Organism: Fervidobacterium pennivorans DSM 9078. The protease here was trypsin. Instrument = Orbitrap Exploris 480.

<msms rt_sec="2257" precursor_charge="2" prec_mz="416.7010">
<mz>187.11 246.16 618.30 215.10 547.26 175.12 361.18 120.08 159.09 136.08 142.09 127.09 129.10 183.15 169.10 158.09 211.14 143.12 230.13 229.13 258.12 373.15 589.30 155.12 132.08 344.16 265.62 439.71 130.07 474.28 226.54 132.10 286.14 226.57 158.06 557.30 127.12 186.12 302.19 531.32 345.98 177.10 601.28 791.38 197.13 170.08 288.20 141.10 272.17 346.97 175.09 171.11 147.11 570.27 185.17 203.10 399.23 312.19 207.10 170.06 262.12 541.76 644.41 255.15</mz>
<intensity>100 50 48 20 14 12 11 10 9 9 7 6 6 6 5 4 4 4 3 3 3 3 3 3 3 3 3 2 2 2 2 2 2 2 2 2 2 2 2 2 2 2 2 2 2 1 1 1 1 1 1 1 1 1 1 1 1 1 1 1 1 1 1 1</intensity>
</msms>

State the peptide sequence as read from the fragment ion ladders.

In neutral form, the 2+ precursor at m/z 416.7010 has a mass of 831.387 Da.

y series | from C-terminus | start H2O + H+ (19.018):
y1 175.12: +156.10 = R
y2 246.16: +71.04 = A
y3 361.18: +115.02 = D
y4 547.26: +186.08 = W
y5 618.30: +71.04 = A
From the end of the y ladder to the whole peptide (MH+): 214.09 = tentatively D + V, order unknown

b series (read from the N-terminus; start 1.007, a proton):
b2 215.10: +214.09 = tentatively D + V, order unknown
b3 286.14: +71.04 = A

What the steps support is {214.09}AWDAR; they leave the rest open.

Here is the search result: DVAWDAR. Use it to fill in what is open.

- DV: calculated 214.095, observed 214.09
Total: 831.388 Da calculated, 831.387 Da from the precursor.

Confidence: 99%
Peak annotations: 175.12 [y(1)]; 246.16 [y(2)]; 361.18 [y(3)]; 547.26 [y(4)]; 618.30 [y(5)]; 215.10 [b(2)]; 286.14 [b(3)]; 158.09 [y(1)-NH3]; 229.13 [y(2)-NH3]; 344.16 [y(3)-NH3]; 265.62 [y(4)-NH3 2+]; 601.28 [y(5)-NH3]; 187.11 [a(2)]; 143.12 [internal-VA-CO]; 171.11 [internal-VA]; 230.13 [internal-AW-CO]; 258.12 [internal-AW]; 373.15 [internal-AWD]; 159.09 [W immonium]